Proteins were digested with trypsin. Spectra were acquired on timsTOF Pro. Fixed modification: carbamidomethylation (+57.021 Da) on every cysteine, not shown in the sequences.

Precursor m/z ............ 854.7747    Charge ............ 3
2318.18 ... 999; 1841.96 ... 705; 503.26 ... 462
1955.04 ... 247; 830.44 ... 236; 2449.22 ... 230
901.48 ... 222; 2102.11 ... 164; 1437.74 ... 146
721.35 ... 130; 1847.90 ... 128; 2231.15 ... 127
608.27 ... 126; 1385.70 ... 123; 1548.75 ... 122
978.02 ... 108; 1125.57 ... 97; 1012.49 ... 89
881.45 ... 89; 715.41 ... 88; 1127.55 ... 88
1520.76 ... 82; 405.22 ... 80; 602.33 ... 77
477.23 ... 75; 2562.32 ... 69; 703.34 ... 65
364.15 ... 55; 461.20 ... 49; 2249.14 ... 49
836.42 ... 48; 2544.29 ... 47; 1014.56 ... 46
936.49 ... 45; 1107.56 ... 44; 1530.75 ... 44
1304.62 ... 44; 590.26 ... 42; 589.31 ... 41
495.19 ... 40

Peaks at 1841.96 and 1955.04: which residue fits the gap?
The distance between the peaks is 113.08, which fits the residue mass of leucine or isoleucine (L/I), 113.08.

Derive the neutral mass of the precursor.
Subtract 1.00728 from the m/z and multiply the result by 3: 2561.302 Da.

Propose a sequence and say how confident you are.
1. IMSEFIPGHIPYYLADLVPMQK: 99%

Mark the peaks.
364.15 -> internal SEF; 405.22 -> internal IPGH; 461.20 -> b4; 477.23 -> internal SEFI; 495.19 -> internal MSEF; 503.26 -> y4; 590.26 -> b5-H2O; 602.33 -> y5; 608.27 -> b5; 703.34 -> b6-H2O; 715.41 -> y6; 721.35 -> b6; 830.44 -> y7; 901.48 -> y8; 978.02 -> y17++; 1012.49 -> b9; 1014.56 -> y9; 1107.56 -> b10-H2O; 1125.57 -> b10; 1385.70 -> b12; 1437.74 -> y12; 1520.76 -> a13; 1530.75 -> b13-H2O; 1548.75 -> b13; 1841.96 -> y16; 1847.90 -> b16; 1955.04 -> y17; 2102.11 -> y18; 2231.15 -> y19; 2318.18 -> y20; 2449.22 -> y21; 2562.32 -> prec

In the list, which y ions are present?
y4, y5, y6, y7, y8, y9, y12, y16, y17, y18, y19, y20 and y21.

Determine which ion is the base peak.
What appears at m/z 2318.18 is y20, namely the last 20 residues (SEFIPGHIPYYLADLVPMQK), charge 1+.

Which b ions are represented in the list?
b4, b5, b6, b9, b10, b12, b13 and b16.